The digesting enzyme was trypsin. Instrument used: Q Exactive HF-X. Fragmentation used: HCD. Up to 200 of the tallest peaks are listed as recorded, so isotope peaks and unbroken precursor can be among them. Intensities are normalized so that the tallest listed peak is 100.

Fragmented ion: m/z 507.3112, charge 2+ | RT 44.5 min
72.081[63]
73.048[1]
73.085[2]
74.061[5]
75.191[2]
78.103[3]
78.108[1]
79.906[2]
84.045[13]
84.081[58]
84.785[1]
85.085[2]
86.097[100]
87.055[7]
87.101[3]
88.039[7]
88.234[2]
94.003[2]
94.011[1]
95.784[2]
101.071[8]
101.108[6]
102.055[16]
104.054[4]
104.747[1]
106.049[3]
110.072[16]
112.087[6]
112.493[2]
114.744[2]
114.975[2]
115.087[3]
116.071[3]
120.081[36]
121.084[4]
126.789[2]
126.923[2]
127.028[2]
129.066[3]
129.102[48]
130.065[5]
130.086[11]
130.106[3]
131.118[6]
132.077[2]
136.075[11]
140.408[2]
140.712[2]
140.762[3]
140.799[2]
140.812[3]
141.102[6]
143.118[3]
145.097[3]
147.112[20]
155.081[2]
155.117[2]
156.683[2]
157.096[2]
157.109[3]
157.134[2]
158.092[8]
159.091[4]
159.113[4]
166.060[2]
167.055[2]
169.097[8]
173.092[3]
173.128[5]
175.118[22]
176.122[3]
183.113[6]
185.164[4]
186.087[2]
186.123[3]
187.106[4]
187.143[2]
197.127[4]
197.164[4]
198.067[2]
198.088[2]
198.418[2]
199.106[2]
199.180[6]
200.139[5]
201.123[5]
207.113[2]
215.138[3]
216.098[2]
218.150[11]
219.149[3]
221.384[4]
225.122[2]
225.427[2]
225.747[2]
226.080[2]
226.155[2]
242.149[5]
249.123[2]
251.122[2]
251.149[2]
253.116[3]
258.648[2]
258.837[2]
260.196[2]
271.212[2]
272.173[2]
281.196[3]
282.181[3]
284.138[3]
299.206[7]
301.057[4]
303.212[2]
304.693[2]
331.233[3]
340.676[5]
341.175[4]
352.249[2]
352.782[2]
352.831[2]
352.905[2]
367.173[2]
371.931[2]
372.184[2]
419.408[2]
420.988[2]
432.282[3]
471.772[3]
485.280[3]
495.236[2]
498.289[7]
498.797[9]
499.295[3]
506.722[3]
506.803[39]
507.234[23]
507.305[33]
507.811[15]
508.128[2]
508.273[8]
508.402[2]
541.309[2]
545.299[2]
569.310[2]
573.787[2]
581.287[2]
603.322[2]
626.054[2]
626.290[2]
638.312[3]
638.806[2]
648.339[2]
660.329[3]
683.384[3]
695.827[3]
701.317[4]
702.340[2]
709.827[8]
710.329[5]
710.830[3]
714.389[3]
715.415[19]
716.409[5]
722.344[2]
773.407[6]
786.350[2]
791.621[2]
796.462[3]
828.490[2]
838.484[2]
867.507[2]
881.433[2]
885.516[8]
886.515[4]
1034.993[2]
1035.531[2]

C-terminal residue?
It is lysine (K).

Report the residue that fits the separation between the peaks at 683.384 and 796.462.
gap=113.078; residue=leucine or isoleucine (L/I); residue mass=113.084

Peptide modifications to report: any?
No modification to report.

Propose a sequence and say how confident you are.
KGLPWTLAK, 0.99

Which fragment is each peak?
74.061 Imm-T, 84.081 Imm-K-NH3, 85.085 Imm-K-NH3 isotope, 86.097 Imm-L/I, 87.101 Imm-L/I isotope, 101.108 a(1), 129.102 y(1)-H2O, 130.086 y(1)-NH3, 130.106 y(1)-H2O isotope, 147.112 y(1), 159.091 Imm-W, 169.097 b(2)-NH3, 186.123 b(2), 200.139 y(2)-H2O, 201.123 y(2)-NH3, 218.150 y(2), 271.212 a(3), 281.196 b(3)-H2O, 282.181 b(3)-NH3, 299.206 b(3), 331.233 y(3), 432.282 y(4), 498.797 precursor-NH3^2, 499.295 precursor-NH3^2 isotope, 569.310 internal-PWTLA, 683.384 b(6), 715.415 y(6), 796.462 b(7), 828.490 y(7), 867.507 b(8), 885.516 y(8), 886.515 y(8) isotope

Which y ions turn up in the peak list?
y1, y2, y3, y4, y6, y7 and y8.

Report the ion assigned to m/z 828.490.
The signal at m/z 828.490 is annotated y(7): the last 7 residues (LPWTLAK), charge 1+.

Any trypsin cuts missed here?
No cut occurred after K1, so the count is 1.